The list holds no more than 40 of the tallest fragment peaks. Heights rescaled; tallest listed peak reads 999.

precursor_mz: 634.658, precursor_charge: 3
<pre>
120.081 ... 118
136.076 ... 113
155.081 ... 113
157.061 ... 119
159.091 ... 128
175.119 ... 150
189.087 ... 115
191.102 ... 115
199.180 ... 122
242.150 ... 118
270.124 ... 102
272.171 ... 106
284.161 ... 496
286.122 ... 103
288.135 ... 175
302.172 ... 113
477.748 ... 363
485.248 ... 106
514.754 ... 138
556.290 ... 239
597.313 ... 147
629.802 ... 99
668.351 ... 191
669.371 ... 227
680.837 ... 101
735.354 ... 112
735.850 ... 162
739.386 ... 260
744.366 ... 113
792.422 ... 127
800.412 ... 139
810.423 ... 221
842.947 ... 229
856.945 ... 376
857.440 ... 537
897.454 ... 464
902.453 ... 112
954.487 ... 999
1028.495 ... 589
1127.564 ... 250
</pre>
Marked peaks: 1028.495 y_10+; 857.440 y_16++; 284.161 b_3-H2O+; 897.454 y_9+; 739.386 y_7+; 1127.564 y_11+; 810.423 y_8+; 668.351 y_6+; 735.850 y_14-NH3++; 175.119 y_1+; 597.313 y_5+; 514.754 y_10++; 792.422 y_8-H2O+; 242.150 LQ internal; 189.087 b_2+; 302.172 b_3+; 744.366 y_14++; 735.354 y_14-H2O++; 272.171 y_2+; 629.802 y_12++
Peptide: STLLQTMVMSAAATHSPR (confidence 0.99)
Molecular formula: C79H136N24O26S2 | Calculated monoisotopic mass: 1900.9499 Da | Intensity explained: 52% | Bonds covered: 13 of 17 | Residues whose order the peaks leave open: S1-T2, Q5-T6, T14-S16
Probable second peptide in the scan: EWPGMLAFYR/2 at m/z 635.31, with 485.248 y_3+; 556.290 y_4+; 669.371 y_5+; 800.412 y_6+; 954.487 y_8+

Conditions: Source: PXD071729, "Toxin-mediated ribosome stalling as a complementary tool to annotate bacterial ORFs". The sample is from Mycobacterium tuberculosis H37Rv. Proteins were digested with trypsin. The peptides were measured on Orbitrap Eclipse.